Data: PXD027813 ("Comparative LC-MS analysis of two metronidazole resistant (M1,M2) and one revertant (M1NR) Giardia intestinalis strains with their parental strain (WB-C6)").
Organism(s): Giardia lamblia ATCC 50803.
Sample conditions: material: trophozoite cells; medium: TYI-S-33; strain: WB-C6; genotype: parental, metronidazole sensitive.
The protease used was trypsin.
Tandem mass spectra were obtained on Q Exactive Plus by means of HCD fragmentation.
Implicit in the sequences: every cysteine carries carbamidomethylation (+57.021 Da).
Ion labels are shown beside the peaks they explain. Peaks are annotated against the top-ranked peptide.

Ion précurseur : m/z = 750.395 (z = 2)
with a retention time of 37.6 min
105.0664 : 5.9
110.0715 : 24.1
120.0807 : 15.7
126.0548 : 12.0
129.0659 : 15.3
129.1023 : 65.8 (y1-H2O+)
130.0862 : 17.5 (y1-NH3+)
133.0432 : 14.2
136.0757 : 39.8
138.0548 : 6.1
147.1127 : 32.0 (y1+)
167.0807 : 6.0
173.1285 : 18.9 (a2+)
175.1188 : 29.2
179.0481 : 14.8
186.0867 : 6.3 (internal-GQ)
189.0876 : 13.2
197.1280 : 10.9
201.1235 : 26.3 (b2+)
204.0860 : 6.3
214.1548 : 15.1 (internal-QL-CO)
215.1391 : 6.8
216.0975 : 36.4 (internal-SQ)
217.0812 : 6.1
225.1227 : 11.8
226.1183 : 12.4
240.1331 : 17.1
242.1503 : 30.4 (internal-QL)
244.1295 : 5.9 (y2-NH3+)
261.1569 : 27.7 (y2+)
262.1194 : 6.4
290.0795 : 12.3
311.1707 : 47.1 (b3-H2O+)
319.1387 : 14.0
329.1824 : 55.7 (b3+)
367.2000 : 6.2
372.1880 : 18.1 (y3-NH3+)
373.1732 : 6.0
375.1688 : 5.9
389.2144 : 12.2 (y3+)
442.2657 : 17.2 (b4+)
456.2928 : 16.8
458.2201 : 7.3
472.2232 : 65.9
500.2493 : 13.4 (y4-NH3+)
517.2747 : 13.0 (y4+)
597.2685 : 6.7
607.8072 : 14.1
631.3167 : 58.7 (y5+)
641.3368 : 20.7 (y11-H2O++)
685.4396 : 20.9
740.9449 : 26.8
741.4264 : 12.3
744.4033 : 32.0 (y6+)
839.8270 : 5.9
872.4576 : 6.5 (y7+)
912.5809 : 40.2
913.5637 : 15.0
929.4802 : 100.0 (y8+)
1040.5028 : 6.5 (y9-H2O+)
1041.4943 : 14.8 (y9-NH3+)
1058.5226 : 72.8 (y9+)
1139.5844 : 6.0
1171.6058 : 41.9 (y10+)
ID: LSQLEGQINQQNK
Probability: 99%
Elemental formula: C62H106N20O23
Monoisotopic mass: 1498.7740 Da
Share of listed intensity explained: 59%
Bond coverage: 11 of 12
Source protein: Uncharacterized protein (GL50803_0013651, A0A644EZ44)
Residues: 575-587
Protein's organism: Giardia intestinalis